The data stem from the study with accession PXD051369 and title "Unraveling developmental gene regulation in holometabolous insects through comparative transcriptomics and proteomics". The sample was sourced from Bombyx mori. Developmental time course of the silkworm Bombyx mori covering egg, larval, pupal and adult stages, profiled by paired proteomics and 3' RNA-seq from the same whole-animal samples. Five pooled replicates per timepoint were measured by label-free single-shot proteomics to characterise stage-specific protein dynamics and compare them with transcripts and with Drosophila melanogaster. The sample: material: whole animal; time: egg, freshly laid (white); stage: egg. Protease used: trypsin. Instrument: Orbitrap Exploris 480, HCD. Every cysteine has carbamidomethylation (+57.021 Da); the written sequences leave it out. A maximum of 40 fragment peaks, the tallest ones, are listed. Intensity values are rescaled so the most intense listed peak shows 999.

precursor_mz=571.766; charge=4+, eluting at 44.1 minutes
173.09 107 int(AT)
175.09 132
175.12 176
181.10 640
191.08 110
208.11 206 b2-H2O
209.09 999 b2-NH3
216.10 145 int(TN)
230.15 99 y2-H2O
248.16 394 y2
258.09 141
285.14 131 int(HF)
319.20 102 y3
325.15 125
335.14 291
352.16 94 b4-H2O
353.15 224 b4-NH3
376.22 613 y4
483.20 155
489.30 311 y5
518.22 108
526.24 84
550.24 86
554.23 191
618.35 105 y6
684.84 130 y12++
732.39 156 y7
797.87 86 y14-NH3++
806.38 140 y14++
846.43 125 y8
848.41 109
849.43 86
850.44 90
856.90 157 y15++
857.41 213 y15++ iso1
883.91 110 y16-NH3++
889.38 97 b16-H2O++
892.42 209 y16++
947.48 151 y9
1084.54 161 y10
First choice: QPGSMATNEHFHTNNEIGATK
P(correct): 0.99
Also possible: none in contention
Organism: Bombyx mori